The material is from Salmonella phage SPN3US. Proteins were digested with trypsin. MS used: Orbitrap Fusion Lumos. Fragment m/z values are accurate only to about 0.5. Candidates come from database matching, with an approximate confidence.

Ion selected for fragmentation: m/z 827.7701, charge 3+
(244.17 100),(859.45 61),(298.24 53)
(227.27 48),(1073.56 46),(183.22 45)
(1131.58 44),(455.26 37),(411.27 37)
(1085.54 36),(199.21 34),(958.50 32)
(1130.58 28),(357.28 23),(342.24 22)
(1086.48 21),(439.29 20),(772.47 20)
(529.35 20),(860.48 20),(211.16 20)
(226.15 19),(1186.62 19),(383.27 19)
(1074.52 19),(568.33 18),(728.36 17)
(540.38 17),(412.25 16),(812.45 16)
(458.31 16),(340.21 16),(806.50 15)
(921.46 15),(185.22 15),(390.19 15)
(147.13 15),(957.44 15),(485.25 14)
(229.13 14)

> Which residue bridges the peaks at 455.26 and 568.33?
The spacing comes out at 113.07. That corresponds to leucine or isoleucine (L/I), residue mass 113.08.

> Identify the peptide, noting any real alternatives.
LLLDIC[Carbamidomethyl]GGDAGPIIDVSNEATLPK (secure, 98%)

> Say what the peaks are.
y1: 147.13
y2: 244.17
y3: 357.28
y4: 458.31
y5: 529.35
y7: 772.47
y8: 859.45
y9: 958.50
y10: 1073.56
y11: 1186.62
b2: 227.27
b4: 455.26
b5: 568.33
b6: 728.36
b11: 1085.54
y2-18: 226.15
a2: 199.21
a5: 540.38
b3 or y3-17: 340.21
b9 or y19^2: 957.44
y8+i: 860.48
y10+i: 1074.52
b11+i: 1086.48

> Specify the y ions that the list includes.
y1, y2, y3, y4, y5, y7, y8, y9, y10 and y11.

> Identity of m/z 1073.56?
It is y10 at m/z 1073.56: the last 10 residues (DVSNEATLPK), charge 1+.

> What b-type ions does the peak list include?
b2, b4, b5, b6 and b11.

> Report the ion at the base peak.
m/z 244.17 corresponds to y2, i.e. the last 2 residues (PK), charge 1+.